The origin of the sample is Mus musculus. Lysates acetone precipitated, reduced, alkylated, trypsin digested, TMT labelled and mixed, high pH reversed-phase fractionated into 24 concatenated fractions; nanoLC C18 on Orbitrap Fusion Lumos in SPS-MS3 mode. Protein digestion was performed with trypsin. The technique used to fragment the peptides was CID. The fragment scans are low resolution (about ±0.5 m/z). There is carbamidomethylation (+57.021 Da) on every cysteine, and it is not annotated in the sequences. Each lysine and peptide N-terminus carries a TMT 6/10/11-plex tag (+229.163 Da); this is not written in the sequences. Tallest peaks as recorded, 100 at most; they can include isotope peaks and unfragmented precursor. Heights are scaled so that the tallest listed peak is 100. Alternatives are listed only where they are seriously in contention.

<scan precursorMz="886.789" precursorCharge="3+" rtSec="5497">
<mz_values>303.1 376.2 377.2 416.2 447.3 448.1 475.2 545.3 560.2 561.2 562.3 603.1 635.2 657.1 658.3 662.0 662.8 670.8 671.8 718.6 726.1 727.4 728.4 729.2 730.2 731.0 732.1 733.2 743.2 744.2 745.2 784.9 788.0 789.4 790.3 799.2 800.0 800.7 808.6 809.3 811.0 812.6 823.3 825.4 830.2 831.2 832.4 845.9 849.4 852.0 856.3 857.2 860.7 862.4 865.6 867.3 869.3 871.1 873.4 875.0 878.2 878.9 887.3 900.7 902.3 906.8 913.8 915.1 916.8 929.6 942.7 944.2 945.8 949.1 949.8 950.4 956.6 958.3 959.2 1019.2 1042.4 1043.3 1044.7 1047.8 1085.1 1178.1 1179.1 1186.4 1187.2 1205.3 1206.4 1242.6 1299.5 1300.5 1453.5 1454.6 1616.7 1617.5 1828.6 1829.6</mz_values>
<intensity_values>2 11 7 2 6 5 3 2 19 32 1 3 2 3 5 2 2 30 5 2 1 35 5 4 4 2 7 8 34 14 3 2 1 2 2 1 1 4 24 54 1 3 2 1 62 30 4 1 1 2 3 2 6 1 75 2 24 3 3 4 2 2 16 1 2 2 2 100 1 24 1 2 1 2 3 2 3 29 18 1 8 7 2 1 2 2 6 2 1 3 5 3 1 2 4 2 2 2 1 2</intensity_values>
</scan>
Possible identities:
* TFCFANNGQALYLVSPTEIQR - 90%
Mods: only the fixed ones | Formula: C116[13C]4H185N30[15N]O35S | Calculated mass: 2657.3475 Da | Backbone bonds with an ion: 8 of 20 | Protein: Syntaxin-binding protein 5 (Stxbp5, Q8K400) | Position in protein: 996-1016 | Protein's organism: Mus musculus | Precursor neutral mass: 2657.345 Da
Explained peaks:
545.3  y4
743.2  y6
830.2  y7
929.6  y8
1042.4  y9
1205.3  y10
603.1  y10(2+)
670.8  b10(2+)
1453.5  b11
727.4  b11(2+)
1616.7  b12
809.3  b12(2+)
865.6  b13(2+)
915.1  b14(2+)
958.3  b15(2+)
1242.6  b20(2+)
1300.5  y11-18
744.2  y6 M+1
831.2  y7 M+1
1454.6  b11 M+1
1617.5  b12 M+1